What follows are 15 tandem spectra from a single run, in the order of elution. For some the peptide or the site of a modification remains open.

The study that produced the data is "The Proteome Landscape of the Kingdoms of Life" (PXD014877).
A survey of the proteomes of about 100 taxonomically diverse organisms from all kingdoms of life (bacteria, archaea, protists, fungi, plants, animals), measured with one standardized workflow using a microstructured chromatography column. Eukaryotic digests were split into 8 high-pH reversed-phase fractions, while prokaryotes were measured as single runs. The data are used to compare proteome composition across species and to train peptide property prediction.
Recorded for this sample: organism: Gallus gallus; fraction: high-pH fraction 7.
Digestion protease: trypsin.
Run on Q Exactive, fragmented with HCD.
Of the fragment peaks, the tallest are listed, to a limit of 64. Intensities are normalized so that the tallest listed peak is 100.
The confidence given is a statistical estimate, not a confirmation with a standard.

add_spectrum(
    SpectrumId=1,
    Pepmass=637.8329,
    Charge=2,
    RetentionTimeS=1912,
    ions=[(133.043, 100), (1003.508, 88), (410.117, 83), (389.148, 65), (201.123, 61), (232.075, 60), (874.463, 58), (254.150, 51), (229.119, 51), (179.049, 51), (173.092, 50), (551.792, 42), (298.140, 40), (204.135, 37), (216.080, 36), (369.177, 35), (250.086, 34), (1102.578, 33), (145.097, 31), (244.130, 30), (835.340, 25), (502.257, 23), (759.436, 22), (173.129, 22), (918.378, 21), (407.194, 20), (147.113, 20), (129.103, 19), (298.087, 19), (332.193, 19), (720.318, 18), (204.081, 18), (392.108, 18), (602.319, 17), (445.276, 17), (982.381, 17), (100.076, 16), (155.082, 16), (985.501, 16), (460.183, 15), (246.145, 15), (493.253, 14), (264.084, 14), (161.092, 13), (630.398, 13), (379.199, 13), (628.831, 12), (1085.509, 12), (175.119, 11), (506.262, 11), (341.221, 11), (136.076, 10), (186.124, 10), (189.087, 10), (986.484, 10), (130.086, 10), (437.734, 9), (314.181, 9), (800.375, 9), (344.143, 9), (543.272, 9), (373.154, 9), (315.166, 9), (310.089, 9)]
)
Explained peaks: y1 +K = 147.113, y2 +G = 204.135, y3 +Q = 332.193, y4 +L = 445.276, y5 +K(cam) = 630.398, y6 +E = 759.436, y7 +D = 874.463, y7++ = 437.734, y8 +E = 1003.508, y8++ = 502.257, y9 +V = 1102.578, y9++ = 551.792, y10++ +T = 602.319, b2 +AT = 173.092, y1-H2O = 129.103, y1-NH3 = 130.086, y2-H2O = 186.124, y3-H2O = 314.181, y3-NH3 = 315.166, y8-H2O = 985.501, y8-NH3 = 986.484, y8-H2O++ = 493.253, b2-H2O = 155.082, b3-H2O = 254.150, a2 = 145.097, p-H2O++ = 628.831, VED internal = 344.143
Likeliest peptide: ATVEDEK(cam)LQGK [75%]

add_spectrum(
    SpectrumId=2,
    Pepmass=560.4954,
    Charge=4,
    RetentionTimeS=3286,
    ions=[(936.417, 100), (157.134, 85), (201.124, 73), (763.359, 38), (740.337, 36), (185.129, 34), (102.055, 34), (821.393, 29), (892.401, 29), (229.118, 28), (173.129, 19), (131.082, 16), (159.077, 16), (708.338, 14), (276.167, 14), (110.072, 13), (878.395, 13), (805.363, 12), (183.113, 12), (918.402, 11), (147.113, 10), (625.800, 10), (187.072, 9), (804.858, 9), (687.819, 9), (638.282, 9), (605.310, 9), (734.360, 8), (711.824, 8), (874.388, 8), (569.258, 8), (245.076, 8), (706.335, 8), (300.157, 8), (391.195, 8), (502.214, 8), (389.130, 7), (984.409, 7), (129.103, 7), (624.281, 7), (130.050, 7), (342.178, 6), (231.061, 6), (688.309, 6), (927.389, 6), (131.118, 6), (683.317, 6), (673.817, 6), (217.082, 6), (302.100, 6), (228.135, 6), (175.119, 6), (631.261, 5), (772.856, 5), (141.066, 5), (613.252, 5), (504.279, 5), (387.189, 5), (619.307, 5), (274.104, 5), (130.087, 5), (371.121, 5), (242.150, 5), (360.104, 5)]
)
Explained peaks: y3 +HVS = 342.178, y9++ = 569.258, y10++ +I = 625.800, y11++ +D = 683.317, y12++ +G = 711.824, y13++ +G = 740.337, y14++ +E = 804.858, y17++ +DDE = 984.409, b2 +LS = 201.124, b4 +AD = 387.189, b5 +D = 502.214, b6 +E = 631.261, y13-CH4SO++ = 708.338, y14-CH4SO++ = 772.856, b2-H2O = 183.113, b6-H2O = 613.252, a2 = 173.129, SAD internal = 274.104, ADD internal = 302.100, DDE internal = 360.104, SADD internal = 389.130, Imm-E = 102.055, Imm-H = 110.072, y14++ iso1 = 805.363
Likeliest peptide: LSADDEEGGDIERPEHM(ox)HVS [99%]

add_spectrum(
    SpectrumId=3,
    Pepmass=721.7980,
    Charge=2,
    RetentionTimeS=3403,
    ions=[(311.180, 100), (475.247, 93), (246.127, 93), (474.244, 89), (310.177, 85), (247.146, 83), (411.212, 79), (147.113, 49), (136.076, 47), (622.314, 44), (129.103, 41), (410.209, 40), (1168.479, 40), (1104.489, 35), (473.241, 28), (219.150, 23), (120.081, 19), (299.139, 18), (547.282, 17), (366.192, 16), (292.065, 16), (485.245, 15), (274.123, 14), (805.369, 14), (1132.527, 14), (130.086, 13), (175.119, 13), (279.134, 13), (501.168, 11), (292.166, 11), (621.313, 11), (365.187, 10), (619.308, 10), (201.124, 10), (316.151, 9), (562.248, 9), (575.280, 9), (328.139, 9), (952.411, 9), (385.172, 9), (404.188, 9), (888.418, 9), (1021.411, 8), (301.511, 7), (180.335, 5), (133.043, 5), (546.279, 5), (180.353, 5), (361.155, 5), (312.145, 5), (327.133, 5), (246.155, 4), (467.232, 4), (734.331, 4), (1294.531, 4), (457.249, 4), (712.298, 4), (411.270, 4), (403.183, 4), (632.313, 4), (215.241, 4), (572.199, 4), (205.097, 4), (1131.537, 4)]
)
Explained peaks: y1 +R = 175.119, y5 = 619.308, y6 +D = 734.331, y7 +A = 805.369, y7++ = 403.183, y8 +M(ox) = 952.411, y10 +SE = 1168.479, b2 +C(cam)I = 274.123, b3 +S = 361.155, y10-CH4SO = 1104.489, a1 = 133.043, a2 = 246.127, p-H2O++ = 712.298
Likeliest peptide: C(cam)ISEM(ox)ADSEIDR picked at isotope +1 [80%]

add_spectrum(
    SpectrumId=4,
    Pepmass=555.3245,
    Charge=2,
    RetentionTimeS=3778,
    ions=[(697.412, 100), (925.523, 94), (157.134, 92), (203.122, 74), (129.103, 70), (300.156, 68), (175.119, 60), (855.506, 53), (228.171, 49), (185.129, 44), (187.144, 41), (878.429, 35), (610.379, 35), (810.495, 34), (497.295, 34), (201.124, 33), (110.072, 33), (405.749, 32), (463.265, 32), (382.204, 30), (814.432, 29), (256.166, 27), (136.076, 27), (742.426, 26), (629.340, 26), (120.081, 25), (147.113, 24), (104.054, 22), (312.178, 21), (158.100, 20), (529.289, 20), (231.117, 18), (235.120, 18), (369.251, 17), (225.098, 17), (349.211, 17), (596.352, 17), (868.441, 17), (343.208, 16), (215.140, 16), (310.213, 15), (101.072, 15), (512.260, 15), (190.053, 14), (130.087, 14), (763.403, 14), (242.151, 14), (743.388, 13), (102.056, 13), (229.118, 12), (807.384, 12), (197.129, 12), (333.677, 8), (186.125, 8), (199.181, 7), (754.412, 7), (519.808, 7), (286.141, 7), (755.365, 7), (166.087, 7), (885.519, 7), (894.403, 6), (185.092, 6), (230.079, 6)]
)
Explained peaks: y1 +R = 175.119, y2 +H = 312.178, y3 +K(cam) = 497.295, y4 +L = 610.379, y5 +S = 697.412, y5++ = 349.211, y6 +L = 810.495, y6++ = 405.749, y7 +D = 925.523, y7++ = 463.265, y8++ +L = 519.808, b2 +AL = 185.129, b3 +D = 300.156, a2 = 157.134, LS internal = 201.124, LD internal = 229.118, Imm-H = 110.072
Likeliest peptide: ALDLSLK(cam)HR [75%]

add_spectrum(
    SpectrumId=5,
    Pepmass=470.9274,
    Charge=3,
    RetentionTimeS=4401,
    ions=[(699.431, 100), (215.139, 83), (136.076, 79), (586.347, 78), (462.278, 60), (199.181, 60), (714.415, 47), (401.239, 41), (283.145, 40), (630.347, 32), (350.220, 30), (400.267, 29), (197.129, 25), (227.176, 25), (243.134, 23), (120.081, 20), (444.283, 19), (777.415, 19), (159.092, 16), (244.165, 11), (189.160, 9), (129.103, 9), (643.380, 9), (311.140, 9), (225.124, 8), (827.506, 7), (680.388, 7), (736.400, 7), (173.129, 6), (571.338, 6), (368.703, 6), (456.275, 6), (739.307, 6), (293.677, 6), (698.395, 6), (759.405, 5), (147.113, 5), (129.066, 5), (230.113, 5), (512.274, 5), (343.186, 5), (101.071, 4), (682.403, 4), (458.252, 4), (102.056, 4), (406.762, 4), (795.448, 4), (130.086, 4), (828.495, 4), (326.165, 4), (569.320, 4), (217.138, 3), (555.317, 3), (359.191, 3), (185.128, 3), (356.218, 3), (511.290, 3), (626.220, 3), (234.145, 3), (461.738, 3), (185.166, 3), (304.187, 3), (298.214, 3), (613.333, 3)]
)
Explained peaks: y1 +K = 147.113, y2 +S = 234.145, b2++ +KK = 129.103, b5 +ISE = 586.347, b5++ = 293.677, b6 +L = 699.431, b6++ = 350.220, b7 +E = 828.495, b8++ +S = 458.252, y1-NH3 = 130.086, b5-NH3 = 569.320, b6-NH3 = 682.403
Likeliest peptide: KKISELESM(ox)LSK picked at isotope +2 [40%]

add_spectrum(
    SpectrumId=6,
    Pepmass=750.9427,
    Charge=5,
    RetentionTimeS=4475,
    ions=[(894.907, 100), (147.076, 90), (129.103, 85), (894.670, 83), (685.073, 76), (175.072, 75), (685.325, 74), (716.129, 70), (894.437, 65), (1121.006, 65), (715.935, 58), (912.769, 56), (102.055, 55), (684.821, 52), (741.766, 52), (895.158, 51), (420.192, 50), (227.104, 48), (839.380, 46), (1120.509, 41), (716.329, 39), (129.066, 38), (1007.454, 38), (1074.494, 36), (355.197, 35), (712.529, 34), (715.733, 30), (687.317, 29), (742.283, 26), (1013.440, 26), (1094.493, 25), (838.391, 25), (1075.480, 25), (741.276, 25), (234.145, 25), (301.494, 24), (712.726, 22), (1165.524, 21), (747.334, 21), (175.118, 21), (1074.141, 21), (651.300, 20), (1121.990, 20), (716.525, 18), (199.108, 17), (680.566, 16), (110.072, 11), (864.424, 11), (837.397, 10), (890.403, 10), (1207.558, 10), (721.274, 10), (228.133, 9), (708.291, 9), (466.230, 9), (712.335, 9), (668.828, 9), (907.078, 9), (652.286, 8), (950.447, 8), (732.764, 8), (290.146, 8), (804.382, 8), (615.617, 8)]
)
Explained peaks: y2 +SK = 234.145, y6 = 651.300, y9 +NLE = 1007.454, y10 +S = 1094.493, y11 +A = 1165.524, y13++ +AH = 687.317, y21++ = 1120.509, y21+++ = 747.334, y24+++ +AAK = 837.397, y26+++ +PE = 912.769, y30+++ = 1074.141, y33^5 +PEK = 715.733, b2 +SS = 175.072, b9 = 1013.440, y1-H2O = 129.103, a2 = 147.076, PEK internal = 355.197, Imm-E = 102.055, Imm-H = 110.072, y33^5 iso1 = 715.935, y33^5 iso2 = 716.129, y33^5 iso3 = 716.329, y21++ iso1 = 1121.006
Likeliest peptide: SSPEKPEEEPEAAKPEPEGLEDAHASNLENSSESK picked at isotope +2 [90%]

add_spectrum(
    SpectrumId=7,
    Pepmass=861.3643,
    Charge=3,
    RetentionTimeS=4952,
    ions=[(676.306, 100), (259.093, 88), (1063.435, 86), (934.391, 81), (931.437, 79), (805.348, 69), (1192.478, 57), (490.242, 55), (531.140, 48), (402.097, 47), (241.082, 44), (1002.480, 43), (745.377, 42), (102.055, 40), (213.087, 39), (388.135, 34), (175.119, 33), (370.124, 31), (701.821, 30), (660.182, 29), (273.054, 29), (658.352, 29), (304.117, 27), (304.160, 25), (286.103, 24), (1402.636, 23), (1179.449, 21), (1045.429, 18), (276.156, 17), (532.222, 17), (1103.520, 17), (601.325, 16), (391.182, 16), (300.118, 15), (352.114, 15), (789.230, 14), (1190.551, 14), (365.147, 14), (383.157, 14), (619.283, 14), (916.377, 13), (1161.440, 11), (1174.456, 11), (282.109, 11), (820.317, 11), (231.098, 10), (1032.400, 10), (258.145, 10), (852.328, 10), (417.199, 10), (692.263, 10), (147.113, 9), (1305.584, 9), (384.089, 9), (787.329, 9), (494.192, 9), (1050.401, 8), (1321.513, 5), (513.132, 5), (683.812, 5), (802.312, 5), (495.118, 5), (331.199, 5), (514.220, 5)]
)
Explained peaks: y1 +K = 147.113, y2 +E = 276.156, y3 +D = 391.182, y5 +PL = 601.325, y6 +G = 658.352, y7 +S = 745.377, y9 +AD = 931.437, y10 +A = 1002.480, y11 +T = 1103.520, y12 +S = 1190.551, y13 +D = 1305.584, y14 +P = 1402.636, y14++ = 701.821, b3 +SSE = 304.117, b4 +L = 417.199, b5 +D = 532.222, b6 +C(cam) = 692.263, b7 +Q = 820.317, b9 +TE = 1050.401, b10 +E = 1179.449, y2-H2O = 258.145, b3-H2O = 286.103, b5-H2O = 514.220, b7-H2O = 802.312, b9-H2O = 1032.400, b10-H2O = 1161.440, PDS-H2O internal = 282.109, PDS internal = 300.118, Imm-E = 102.055
Likeliest peptide: SSELDC(cam)QTEEPDSTAADSGPLDEK picked at isotope +1 [99%]

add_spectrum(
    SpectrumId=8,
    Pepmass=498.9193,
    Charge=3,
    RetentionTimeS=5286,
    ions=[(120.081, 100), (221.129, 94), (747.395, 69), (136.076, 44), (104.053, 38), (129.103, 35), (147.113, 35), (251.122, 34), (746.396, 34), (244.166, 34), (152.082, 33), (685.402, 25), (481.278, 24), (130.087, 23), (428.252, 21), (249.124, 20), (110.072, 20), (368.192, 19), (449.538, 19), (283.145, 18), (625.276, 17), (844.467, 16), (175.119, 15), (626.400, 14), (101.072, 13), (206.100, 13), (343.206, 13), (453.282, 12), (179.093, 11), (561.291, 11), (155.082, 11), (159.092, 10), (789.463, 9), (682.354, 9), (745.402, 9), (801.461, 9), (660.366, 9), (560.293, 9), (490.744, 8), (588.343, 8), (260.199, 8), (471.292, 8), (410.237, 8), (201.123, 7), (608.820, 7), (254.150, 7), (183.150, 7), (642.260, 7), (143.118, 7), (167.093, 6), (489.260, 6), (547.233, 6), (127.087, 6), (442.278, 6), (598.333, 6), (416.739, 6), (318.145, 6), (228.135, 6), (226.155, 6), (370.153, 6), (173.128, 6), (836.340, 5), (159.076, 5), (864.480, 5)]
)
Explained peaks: y1 +K = 147.113, y2 +L = 260.199, y7 = 801.461, y11++ = 608.820, y12++ +F = 682.354, y1-H2O = 129.103, y1-NH3 = 130.087, a2 = 251.122, Imm-Q = 101.072, Imm-M = 104.053, Imm-H = 110.072, Imm-F = 120.081, Imm-Y = 136.076
Likeliest peptide: MFEGTQHAAVYLK [75%]

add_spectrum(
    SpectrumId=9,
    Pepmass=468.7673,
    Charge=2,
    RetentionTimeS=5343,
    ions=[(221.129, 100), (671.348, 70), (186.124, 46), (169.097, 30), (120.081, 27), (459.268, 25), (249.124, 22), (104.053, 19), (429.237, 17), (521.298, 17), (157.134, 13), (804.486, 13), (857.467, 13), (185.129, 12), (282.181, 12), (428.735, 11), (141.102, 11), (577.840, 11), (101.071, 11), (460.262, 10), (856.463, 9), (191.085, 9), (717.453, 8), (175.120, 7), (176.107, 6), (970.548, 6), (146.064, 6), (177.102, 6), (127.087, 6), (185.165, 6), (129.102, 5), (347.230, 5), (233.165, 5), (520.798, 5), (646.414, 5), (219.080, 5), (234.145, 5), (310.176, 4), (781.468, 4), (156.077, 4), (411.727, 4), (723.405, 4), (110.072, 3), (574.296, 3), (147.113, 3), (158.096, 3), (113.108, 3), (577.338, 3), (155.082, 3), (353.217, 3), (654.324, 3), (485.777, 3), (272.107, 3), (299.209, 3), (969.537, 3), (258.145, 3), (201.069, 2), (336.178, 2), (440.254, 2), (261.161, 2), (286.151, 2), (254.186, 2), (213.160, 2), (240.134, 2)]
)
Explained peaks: y1 +K = 147.113, y2 +S = 234.145, y3 +L = 347.230, y6 +SVL = 646.414, y7 +A = 717.453, y8 +S = 804.486, b2 +MS = 219.080, y1-H2O = 129.102, b2-H2O = 201.069, b3-H2O = 272.107, a2 = 191.085, Imm-M = 104.053
Likeliest peptide: MSASVLLSK picked at isotope +1 [90%]

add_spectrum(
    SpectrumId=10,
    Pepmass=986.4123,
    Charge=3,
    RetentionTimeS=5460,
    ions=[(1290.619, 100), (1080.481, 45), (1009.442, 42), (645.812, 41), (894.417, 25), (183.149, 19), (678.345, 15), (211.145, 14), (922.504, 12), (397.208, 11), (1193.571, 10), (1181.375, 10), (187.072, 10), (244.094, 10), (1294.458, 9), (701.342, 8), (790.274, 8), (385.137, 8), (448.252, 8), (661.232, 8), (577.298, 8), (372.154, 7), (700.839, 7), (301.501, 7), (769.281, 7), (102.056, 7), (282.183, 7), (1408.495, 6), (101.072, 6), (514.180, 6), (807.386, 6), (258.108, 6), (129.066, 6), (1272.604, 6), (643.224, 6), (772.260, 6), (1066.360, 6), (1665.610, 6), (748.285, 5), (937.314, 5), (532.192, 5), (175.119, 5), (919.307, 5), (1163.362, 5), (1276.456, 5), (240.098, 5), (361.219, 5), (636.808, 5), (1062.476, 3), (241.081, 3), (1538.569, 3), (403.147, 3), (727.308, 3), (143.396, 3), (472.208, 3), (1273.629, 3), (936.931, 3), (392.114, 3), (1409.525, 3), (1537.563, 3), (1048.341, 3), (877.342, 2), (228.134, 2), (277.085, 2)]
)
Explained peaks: y1 +R = 175.119, y3 +SV = 361.219, y4 +S = 448.252, y5 +E = 577.298, y6 +T = 678.345, y7 +E = 807.386, y8 +S = 894.417, y9 +D = 1009.442, y10 +A = 1080.481, y11 +L = 1193.571, y12 +P = 1290.619, y12++ = 645.812, b4 = 403.147, b5 +E = 532.192, b6 +E = 661.232, b7 +E = 790.274, b8 +M(ox) = 937.314, b9 +E = 1066.360, b10 +D = 1181.375, b11 +L = 1294.458, b12 +N = 1408.495, b13 +E = 1537.563, b14 +Q = 1665.610, y10-H2O = 1062.476, y12-H2O = 1272.604, y12-H2O++ = 636.808, y13-H2O++ = 700.839, y17-NH3++ = 936.931, b4-H2O = 385.137, b5-H2O = 514.180, b6-H2O = 643.224, b7-H2O = 772.260, b8-H2O = 919.307, b9-H2O = 1048.341, b10-H2O = 1163.362, b11-H2O = 1276.456, a1 = 102.056, PL-CO internal = 183.149, GE internal = 187.072, PL internal = 211.145, LN internal = 228.134, EQ-H2O internal = 240.098, NE internal = 244.094, EQ internal = 258.108, EM(ox) internal = 277.085, PLA internal = 282.183, NEQ internal = 372.154, M(ox)ED internal = 392.114, PLAD internal = 397.208, EDLN internal = 472.208, Imm-Q = 101.072, y13-H2O++ iso1 = 701.342, b13 iso1 = 1538.569
Likeliest peptide: ESGEEEEM(ox)EDLNEQPLADSETESSVR picked at isotope +2 [99%]

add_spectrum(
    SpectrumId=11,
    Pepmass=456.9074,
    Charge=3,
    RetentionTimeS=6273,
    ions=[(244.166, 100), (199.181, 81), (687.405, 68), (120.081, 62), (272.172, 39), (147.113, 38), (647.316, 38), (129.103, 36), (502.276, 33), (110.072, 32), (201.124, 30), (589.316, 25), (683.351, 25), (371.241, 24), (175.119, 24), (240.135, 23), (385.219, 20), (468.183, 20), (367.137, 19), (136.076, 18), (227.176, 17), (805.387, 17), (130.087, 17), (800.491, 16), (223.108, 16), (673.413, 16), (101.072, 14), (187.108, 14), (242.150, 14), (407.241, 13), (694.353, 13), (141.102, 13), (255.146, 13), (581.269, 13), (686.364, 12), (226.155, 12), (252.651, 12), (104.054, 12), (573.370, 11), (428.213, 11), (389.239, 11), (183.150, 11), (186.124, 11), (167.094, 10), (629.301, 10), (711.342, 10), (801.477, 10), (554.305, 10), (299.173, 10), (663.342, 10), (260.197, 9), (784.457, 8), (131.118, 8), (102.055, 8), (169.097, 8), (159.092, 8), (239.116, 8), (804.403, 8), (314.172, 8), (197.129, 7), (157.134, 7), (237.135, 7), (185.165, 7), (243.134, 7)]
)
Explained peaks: y1 +R = 175.119, y2 +P = 272.172, y3 +V = 371.241, y3++ = 186.124, y4 +M = 502.276, y5 +S = 589.316, y6 +P = 686.364, b3 +LVH(cam) = 407.241, b4 +F = 554.305, b5 +E = 683.351, y2-NH3 = 255.146, y4-NH3++ = 243.134, a2 = 185.165, Imm-E = 102.055, Imm-M = 104.054, Imm-H = 110.072, Imm-F = 120.081
Likeliest peptide: LVH(cam)FEPSMVPR [60%]; (cam)-LVHFEPSMVPR [15%]
Too few site-determining ions to place the modification firmly.

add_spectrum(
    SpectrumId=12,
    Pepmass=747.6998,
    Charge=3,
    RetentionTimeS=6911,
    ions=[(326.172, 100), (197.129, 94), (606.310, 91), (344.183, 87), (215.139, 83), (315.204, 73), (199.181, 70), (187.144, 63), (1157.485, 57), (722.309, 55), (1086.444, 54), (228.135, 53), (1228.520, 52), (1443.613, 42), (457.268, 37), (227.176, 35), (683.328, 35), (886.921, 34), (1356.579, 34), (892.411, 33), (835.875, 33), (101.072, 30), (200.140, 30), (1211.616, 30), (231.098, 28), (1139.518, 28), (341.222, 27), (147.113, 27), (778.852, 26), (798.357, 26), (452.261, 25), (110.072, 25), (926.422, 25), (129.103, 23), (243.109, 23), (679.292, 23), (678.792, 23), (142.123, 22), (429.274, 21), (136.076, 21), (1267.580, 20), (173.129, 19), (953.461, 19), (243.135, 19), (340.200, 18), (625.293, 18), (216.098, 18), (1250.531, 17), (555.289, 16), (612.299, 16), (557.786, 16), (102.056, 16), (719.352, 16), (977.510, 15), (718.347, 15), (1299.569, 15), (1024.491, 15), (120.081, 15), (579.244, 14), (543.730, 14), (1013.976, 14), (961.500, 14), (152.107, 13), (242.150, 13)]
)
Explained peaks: y1 +K = 147.113, y3 +PA = 315.204, y4 +H = 452.261, y5 +C(cam) = 612.299, y6 +A = 683.328, y7 +D = 798.357, y8 +Q = 926.422, y9 +C(cam) = 1086.444, y9++ = 543.730, y10 +A = 1157.485, y10++ = 579.244, y11 +A = 1228.520, y12 +A = 1299.569, y13 +G = 1356.579, y13++ = 678.792, y14 +S = 1443.613, y14++ = 722.309, y15++ +L = 778.852, y16++ +N = 835.875, y17++ +L = 892.411, b2 +LT = 215.139, b3 +E = 344.183, b4 +I = 457.268, y1-H2O = 129.103, y2-H2O = 200.140, b2-H2O = 197.129, b3-H2O = 326.172, a2 = 187.144, a4 = 429.274, IL-CO internal = 199.181, SGA internal = 216.098, IL internal = 227.176, LN internal = 228.135, TE internal = 231.098, EI internal = 243.135, ILN internal = 341.222, Imm-Q = 101.072, Imm-E = 102.056, Imm-H = 110.072, y13++ iso1 = 679.292
Likeliest peptide: LTEILNLSGAAAC(cam)QDAC(cam)HPAK picked at isotope +1 [99%]

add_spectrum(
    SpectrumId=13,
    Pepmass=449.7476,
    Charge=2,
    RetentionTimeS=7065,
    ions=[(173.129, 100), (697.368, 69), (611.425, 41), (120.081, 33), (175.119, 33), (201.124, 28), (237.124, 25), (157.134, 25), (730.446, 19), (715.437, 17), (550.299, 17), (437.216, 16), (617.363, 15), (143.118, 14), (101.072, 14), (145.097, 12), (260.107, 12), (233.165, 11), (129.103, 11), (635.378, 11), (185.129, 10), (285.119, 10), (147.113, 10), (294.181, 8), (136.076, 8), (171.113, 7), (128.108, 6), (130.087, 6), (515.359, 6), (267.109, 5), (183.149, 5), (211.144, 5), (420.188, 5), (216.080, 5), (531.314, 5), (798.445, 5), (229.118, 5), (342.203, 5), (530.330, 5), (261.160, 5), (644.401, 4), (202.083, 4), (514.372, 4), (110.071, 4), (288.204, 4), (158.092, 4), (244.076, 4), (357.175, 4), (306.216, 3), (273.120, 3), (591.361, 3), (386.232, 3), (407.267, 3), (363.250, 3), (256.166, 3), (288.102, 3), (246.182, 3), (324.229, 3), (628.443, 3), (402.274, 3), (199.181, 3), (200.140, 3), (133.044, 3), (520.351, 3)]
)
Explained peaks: y1 +R = 175.119, y3 +FD = 437.216, y4 +L = 550.299, y5 +F = 697.368, b2 +TV = 201.124, y1-NH3 = 158.092, y2-NH3 = 273.120, y3-NH3 = 420.188, a2 = 173.129, FL-CO internal = 233.165, FL internal = 261.160, Imm-F = 120.081
Likeliest peptide: TVFLFDR picked at isotope +1 [95%]

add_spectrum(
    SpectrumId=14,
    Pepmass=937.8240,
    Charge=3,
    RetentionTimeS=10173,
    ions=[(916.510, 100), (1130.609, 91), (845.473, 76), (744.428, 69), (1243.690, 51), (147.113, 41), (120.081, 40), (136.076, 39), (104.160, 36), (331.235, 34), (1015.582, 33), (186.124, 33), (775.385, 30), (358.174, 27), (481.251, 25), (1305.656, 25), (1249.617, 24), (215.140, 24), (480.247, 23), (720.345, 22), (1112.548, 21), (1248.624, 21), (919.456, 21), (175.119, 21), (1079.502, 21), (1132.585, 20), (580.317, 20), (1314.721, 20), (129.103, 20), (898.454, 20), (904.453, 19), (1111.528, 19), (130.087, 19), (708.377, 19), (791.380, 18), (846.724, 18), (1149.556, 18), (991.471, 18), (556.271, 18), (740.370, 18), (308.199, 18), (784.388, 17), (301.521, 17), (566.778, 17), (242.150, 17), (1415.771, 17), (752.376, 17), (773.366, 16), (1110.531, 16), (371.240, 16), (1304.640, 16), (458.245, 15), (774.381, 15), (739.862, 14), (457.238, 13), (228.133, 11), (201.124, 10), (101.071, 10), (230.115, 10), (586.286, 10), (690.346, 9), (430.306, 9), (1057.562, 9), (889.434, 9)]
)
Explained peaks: y1 +K = 147.113, y3 +AI = 331.235, y4 +V = 430.306, y7 +GQE = 744.428, y8 +T = 845.473, y9 +A = 916.510, y10 +V = 1015.582, y11 +D = 1130.609, y12 +I = 1243.690, y13 +A = 1314.721, y14 +T = 1415.771, b12 = 1249.617, y1-H2O = 129.103, y1-NH3 = 130.087, b14-H2O++ = 740.370, TV internal = 201.124, ATG internal = 230.115, ATGQ internal = 358.174, Imm-Q = 101.071, Imm-F = 120.081, Imm-Y = 136.076
Likeliest peptide: YEK(cm)IGQGASGTVFTAIDVATGQEVAIK [30%]

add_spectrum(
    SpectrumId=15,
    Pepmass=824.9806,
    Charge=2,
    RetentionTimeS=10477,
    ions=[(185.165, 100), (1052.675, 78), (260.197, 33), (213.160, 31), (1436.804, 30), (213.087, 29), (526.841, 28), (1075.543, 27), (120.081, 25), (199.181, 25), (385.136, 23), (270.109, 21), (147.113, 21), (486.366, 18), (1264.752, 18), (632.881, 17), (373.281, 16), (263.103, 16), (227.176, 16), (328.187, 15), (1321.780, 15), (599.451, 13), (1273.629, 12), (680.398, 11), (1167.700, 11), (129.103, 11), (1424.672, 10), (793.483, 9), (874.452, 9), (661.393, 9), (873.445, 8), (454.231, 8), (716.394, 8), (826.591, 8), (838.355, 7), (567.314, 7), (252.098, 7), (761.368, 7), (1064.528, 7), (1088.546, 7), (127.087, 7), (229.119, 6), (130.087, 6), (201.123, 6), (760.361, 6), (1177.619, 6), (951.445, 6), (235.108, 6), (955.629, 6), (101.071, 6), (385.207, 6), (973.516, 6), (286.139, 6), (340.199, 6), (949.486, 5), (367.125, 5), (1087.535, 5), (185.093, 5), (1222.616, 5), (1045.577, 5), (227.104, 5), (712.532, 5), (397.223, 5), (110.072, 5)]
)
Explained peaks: no ion series assigned
Likeliest peptide: unidentified